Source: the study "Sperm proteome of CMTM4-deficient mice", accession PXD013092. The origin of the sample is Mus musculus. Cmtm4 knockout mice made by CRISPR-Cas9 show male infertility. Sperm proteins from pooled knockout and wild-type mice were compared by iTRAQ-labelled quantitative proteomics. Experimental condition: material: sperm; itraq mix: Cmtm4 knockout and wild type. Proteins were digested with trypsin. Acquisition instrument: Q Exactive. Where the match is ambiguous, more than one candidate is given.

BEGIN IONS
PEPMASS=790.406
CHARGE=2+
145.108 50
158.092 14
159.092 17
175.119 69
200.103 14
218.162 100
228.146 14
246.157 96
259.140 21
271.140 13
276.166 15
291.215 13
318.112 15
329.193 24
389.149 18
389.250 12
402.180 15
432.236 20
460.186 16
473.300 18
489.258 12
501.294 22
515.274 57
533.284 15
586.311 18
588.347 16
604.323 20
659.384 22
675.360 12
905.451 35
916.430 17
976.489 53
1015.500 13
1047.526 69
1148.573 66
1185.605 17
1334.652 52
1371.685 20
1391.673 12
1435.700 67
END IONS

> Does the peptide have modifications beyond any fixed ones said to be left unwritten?
Yes, it has an iTRAQ 4-plex tag on the N-terminus.

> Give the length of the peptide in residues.
13 residues in total.

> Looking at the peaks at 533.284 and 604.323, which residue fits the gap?
That is a gap of 71.039, so it matches alanine (A) (residue mass 71.037).

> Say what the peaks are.
a1 218.16, b1 246.16, y1 175.12, y10 1047.53, y11 1148.57, b3-H2O 515.27, y9 976.49, y12 1334.65, tag ion 145.11, y8 905.45, y6 659.38, y2-NH3 259.14, b4 604.32, b2 432.24, b4-H2O 586.31, AADM internal 389.15, imm(W) 159.09, y5 588.35, ADM internal 318.11, y2 276.17, b3 533.28, MAAQ internal 402.18, y1-NH3 158.09, AQ internal 200.10, AAQ internal 271.14, b5 675.36, y3 389.25

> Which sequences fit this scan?
(+144.10)-TWTAADMAAQITR
Probability: 0.99

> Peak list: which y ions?
y1, y2, y3, y5, y6, y8, y9, y10, y11 and y12.